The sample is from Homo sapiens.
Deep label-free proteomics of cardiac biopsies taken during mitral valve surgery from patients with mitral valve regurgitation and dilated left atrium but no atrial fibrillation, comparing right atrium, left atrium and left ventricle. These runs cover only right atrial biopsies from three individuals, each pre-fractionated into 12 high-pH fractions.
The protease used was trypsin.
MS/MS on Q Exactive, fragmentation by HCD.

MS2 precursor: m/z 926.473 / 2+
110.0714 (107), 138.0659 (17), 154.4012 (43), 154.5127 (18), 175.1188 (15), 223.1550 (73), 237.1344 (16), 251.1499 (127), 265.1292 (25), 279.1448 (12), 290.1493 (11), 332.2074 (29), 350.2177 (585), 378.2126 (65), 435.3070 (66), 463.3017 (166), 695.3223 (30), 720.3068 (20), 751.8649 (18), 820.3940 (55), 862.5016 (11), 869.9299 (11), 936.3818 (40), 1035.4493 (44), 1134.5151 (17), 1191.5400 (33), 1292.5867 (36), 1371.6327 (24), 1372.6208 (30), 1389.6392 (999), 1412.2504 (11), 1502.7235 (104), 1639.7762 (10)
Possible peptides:
1. IVHLPTGVVSEC[Carbamidomethyl]QQER (prob. 0.99)
Modified residues: carbamidomethylation on C12; Elemental formula: C78H130N24O26S; Theoretical neutral mass: 1850.9309 Da; Backbone bonds with an ion: 11 of 15; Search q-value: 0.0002; Order not fixed by the main ion series: S10-E11, C12-E15
Fragment matches: y1+ = 175.12 | y5+ = 720.31 | y7+ = 936.38 | y8+ = 1035.45 | y9+ = 1134.52 | y10+ = 1191.54 | y11+ = 1292.59 | y12+ = 1389.64 | y12++ = 695.32 | y13+ = 1502.72 | y13++ = 751.86 | y14+ = 1639.78 | y14++ = 820.39 | y15++ = 869.93 | b3+ = 350.22 | b4+ = 463.30 | y12-H2O+ = 1371.63 | y12-NH3+ = 1372.62 | b3-H2O+ = 332.21 | a4+ = 435.31 | int(HL-CO) = 223.16 | int(VH) = 237.13 | int(HL) = 251.15 | H immonium = 110.07